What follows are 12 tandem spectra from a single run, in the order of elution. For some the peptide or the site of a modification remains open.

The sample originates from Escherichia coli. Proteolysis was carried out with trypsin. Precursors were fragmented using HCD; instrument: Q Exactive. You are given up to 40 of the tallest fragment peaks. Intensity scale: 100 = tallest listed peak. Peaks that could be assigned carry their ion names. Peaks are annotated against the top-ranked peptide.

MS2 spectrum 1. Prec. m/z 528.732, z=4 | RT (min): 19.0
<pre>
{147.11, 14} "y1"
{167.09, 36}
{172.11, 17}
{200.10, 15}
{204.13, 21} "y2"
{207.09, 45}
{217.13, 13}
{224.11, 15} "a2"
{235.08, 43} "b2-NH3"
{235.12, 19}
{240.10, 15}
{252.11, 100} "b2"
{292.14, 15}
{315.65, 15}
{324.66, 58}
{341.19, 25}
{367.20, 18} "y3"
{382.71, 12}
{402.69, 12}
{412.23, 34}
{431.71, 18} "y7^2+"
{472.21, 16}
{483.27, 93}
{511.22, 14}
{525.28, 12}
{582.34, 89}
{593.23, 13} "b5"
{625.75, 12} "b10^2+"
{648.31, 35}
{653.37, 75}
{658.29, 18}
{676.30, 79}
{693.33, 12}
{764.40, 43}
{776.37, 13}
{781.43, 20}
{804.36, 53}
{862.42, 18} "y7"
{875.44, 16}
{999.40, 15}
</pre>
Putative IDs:
1. HNPDENHPH[Carbamidomethyl]DPFNHYGK [0.20]
2. HNPDENH[Carbamidomethyl]PHDPFNHYGK [0.15]
The doubt is over which residue is modified.

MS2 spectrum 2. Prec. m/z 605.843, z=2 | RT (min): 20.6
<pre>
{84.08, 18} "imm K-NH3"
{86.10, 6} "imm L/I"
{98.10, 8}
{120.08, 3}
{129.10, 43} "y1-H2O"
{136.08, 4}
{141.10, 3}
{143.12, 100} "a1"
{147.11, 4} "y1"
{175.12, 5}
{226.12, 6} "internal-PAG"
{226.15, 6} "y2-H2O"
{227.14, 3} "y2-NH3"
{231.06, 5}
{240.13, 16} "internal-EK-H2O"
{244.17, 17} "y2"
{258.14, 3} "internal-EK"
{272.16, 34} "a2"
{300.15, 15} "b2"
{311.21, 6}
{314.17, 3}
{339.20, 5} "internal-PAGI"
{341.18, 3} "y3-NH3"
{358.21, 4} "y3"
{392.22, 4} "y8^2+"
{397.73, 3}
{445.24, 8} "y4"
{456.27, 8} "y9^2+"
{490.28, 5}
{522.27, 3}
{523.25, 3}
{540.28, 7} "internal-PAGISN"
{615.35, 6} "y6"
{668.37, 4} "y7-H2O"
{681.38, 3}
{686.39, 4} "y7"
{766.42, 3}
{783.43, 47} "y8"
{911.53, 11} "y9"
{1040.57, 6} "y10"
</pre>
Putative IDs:
1. [Carbamidomethyl]-IEKPAGISNPK [0.90]

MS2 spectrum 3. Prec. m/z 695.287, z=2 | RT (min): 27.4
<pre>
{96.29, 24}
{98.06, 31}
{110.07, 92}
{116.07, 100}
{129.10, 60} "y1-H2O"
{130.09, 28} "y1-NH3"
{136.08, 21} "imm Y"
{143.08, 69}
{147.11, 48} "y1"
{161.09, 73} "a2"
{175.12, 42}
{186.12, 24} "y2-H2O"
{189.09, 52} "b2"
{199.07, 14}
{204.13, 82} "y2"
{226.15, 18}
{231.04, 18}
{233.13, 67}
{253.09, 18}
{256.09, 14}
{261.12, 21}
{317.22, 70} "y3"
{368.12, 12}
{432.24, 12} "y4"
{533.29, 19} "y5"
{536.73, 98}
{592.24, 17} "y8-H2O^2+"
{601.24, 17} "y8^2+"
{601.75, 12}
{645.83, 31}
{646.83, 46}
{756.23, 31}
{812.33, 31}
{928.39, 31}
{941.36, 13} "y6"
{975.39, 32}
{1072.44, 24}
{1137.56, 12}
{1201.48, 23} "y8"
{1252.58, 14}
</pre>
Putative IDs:
1. STPYC[Glutathione]TDIGK [0.90]

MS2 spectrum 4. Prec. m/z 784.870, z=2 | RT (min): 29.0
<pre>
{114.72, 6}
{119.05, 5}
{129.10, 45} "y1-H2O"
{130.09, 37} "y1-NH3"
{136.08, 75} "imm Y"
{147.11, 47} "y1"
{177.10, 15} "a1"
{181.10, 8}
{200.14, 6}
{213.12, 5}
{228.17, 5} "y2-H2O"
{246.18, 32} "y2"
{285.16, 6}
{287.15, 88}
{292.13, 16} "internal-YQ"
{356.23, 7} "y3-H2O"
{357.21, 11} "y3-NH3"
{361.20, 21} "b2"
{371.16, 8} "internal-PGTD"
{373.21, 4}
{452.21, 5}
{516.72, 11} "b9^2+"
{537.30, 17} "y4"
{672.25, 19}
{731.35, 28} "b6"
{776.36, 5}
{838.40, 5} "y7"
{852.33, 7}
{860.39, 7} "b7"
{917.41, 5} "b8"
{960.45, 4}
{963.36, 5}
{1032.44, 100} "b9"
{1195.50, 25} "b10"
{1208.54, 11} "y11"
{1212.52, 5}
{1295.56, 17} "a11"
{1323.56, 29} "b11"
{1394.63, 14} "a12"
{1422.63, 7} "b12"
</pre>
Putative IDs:
1. [Carbamidomethyl]-FRPGTDEGDYQVK [0.60]

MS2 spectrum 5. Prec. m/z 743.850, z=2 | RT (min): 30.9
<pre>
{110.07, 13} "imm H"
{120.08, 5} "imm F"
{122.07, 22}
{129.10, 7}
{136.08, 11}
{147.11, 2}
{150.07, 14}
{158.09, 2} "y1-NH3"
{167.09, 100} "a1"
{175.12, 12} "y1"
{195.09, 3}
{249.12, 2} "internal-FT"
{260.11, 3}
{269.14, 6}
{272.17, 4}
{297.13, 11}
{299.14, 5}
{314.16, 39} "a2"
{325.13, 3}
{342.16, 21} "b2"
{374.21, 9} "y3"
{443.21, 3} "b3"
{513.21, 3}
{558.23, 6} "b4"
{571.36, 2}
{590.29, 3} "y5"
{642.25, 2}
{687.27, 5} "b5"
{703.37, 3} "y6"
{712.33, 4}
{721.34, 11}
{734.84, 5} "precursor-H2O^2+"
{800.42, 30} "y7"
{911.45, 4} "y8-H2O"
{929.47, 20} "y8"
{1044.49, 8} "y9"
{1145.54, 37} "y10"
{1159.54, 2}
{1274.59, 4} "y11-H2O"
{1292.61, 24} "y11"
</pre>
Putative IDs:
1. H[Carbamidomethyl]FTDEPISEAQR [0.60]
2. [Carbamidomethyl]-HFTDEPISEAQR [0.30]
The doubt is over which residue is modified.

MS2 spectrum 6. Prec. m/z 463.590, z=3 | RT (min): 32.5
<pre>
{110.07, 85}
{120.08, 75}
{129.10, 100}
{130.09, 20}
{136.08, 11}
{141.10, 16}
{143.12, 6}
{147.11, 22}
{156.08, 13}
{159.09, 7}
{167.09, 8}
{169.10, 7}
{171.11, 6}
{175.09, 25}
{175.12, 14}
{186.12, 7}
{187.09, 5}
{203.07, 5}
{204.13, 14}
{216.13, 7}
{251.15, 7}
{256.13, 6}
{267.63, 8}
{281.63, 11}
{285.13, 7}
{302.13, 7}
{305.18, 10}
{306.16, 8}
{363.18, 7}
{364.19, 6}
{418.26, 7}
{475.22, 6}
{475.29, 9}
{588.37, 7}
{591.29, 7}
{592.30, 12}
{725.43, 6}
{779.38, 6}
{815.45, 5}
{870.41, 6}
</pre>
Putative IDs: no reliable match

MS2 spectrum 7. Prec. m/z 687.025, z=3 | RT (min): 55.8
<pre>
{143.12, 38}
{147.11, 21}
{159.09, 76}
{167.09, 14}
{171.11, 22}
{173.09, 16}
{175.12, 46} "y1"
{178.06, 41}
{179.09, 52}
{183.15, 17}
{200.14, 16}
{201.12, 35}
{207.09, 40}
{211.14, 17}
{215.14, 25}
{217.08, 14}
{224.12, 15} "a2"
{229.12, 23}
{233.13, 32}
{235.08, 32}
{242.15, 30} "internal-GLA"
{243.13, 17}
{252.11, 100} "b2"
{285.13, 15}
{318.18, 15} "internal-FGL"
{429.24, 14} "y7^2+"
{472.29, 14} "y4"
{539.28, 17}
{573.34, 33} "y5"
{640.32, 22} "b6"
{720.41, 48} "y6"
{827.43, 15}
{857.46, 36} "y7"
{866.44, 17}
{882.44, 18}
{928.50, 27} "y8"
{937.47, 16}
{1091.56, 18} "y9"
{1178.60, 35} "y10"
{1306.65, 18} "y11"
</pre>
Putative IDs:
1. GH[Carbamidomethyl]FGLALQSYAHFTSPIR [0.40]
2. [Carbamidomethyl]-GHFGLALQSYAHFTSPIR [0.30]
The doubt is over which residue is modified.

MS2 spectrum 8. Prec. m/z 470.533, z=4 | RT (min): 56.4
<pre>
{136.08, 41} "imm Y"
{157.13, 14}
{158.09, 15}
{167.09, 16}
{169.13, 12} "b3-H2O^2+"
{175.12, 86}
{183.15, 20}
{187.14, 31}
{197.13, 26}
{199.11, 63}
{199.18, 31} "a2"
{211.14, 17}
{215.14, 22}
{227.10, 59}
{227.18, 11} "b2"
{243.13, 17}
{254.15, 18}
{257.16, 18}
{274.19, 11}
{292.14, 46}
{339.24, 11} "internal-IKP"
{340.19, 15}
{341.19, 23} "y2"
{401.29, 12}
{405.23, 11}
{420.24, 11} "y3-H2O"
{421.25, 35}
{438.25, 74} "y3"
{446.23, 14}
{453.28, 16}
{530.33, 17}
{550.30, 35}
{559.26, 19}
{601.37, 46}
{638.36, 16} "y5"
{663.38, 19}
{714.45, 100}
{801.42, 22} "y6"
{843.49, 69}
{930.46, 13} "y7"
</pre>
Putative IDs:
1. LIKPLLGTLEYSLPH[Carbamidomethyl]K [0.40]

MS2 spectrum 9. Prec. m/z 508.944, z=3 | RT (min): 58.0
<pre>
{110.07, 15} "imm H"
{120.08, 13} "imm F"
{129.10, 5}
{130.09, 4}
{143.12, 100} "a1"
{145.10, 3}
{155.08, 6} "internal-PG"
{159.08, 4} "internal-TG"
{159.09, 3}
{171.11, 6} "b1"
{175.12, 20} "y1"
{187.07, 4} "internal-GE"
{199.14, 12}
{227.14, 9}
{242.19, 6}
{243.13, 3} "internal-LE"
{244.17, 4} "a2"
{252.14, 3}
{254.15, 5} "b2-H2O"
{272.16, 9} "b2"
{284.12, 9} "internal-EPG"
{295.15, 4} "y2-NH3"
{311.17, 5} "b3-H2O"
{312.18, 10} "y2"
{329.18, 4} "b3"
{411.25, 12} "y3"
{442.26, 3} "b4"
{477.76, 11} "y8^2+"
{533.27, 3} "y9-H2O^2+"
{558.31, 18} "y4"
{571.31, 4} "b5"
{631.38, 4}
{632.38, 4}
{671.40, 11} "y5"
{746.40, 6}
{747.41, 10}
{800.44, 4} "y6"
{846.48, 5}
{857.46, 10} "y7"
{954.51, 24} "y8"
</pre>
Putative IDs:
1. [Carbamidomethyl]-LTGLEPGELFVHR [0.90]

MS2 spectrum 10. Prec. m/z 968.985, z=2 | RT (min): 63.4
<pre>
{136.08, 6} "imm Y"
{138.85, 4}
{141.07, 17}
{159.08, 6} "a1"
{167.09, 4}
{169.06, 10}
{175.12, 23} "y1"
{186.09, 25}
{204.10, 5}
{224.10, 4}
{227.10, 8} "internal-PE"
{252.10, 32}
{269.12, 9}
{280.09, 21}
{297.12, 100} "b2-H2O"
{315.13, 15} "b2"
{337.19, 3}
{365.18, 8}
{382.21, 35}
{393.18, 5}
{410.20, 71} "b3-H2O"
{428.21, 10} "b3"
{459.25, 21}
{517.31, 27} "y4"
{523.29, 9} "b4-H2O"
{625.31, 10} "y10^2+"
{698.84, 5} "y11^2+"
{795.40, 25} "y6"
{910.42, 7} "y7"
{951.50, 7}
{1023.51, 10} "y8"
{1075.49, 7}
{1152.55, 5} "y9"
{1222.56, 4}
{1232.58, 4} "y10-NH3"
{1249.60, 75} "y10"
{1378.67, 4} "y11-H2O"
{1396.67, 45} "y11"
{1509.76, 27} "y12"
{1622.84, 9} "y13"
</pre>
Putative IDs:
1. E[Carbamidomethyl]QIIFPEIDYDKVDR [0.60]
2. [Carbamidomethyl]-EQIIFPEIDYDKVDR [0.05]
The doubt is over which residue is modified.

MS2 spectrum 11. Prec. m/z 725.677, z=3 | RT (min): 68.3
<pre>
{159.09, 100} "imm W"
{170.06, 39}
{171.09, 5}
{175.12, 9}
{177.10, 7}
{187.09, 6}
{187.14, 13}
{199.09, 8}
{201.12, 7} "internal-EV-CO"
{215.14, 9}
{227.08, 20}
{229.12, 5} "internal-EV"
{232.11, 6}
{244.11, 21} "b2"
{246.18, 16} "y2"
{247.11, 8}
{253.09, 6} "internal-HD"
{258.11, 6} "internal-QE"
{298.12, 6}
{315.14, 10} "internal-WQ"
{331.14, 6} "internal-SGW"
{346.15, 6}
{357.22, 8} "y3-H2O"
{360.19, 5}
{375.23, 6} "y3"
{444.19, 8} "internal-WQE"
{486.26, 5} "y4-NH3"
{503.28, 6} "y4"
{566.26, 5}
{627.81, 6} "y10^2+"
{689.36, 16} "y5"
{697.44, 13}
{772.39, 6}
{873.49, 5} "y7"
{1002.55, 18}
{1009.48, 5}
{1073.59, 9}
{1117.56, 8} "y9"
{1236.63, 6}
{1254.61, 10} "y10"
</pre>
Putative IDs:
1. WGFSGWAQHDEAIWQEVK picked at isotope +1 [0.90]

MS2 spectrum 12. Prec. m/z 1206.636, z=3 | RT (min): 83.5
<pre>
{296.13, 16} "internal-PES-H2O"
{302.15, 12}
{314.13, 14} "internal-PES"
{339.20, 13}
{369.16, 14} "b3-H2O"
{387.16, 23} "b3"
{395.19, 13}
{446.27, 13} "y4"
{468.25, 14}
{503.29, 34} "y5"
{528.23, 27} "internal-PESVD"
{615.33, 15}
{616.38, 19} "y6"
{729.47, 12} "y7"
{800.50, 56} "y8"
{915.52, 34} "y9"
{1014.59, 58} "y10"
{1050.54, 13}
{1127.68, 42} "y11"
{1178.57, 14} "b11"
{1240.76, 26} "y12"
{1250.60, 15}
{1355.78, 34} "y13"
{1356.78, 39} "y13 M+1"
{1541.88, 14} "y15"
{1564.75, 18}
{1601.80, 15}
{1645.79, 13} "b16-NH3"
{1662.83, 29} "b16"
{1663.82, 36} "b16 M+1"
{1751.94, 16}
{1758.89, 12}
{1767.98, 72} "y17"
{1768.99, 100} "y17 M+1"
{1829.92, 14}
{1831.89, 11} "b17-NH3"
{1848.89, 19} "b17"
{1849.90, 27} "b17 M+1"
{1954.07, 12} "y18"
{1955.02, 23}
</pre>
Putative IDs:
1. EAWLNAGGEIHASNIVWPESVDLIVDALLGTGLR picked at isotope +2 [0.60]
2. EAWLNAGGEIHASN[Deamidated]IVWPESVDLIVDALLGTGLR picked at isotope +1 [0.20]
3. EAWLN[Deamidated]AGGEIHASNIVWPESVDLIVDALLGTGLR picked at isotope +1 [0.10]
Deamidation and a 13C precursor both add about 1 Da.